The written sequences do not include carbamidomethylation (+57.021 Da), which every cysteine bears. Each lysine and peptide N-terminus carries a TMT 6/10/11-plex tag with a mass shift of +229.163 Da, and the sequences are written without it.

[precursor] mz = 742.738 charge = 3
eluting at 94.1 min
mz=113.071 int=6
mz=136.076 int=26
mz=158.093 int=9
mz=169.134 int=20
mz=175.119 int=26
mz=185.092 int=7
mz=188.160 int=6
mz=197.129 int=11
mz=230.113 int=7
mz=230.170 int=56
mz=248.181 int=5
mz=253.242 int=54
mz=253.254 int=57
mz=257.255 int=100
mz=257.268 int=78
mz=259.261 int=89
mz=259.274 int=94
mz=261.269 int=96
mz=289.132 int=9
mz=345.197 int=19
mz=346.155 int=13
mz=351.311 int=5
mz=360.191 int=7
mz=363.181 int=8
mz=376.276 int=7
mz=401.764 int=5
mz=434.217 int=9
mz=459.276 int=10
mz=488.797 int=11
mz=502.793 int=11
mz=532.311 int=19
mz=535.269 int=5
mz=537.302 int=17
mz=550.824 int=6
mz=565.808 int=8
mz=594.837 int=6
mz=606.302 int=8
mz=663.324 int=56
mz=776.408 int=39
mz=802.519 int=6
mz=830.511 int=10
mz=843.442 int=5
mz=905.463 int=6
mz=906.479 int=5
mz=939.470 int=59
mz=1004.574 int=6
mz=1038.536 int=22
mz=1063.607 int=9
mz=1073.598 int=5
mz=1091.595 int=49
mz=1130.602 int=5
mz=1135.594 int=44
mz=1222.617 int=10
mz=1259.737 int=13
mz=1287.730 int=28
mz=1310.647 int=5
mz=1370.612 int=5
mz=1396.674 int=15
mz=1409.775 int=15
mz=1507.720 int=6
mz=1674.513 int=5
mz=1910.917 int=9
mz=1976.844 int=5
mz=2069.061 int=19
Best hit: DKQSSSPVYLGATAGMR
Estimated confidence: near certain
Lower-ranked matches: none
Modifications: only the fixed ones
Chemical formula: C90[13C]8H162N24[15N]2O30S
Theoretical neutral mass: 2225.1880 Da
Share of listed intensity explained: 40%
Observed mass: 2225.192 Da
Residues the ladder does not order: K2-Q3, G15-M16
Peak identities:
mz,ion
136.076,immonium Y
158.093,y1-NH3
175.119,y1
230.113,internal GAT
230.170,intact tag
289.132,y2-NH3
345.197,b1
346.155,y3-NH3
360.191,internal PVY
363.181,y3
434.217,y4
459.276,b4²⁺
502.793,b5²⁺
535.269,y5
537.302,b6-H2O²⁺
594.837,b7²⁺
606.302,y6
663.324,y7
776.408,y8
802.519,a3
830.511,b3
939.470,y9
1004.574,b5
1038.536,y10
1073.598,b6-H2O
1135.594,y11
1222.617,y12
1259.737,a8
1287.730,b8
1396.674,y14
1507.720,y15-NH3

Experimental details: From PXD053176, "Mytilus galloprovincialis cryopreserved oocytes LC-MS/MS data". The sample under study is from Mytilus galloprovincialis. Sample conditions: material: oocytes; multiplexed conditions: seawater control, DMSO 1.5 M, ethylene glycol 1.5 M, each cryoprotectant with flash freezing or monitored slow freezing; fraction: 6. The digest was prepared with trypsin. The spectra were recorded on LTQ Orbitrap Elite.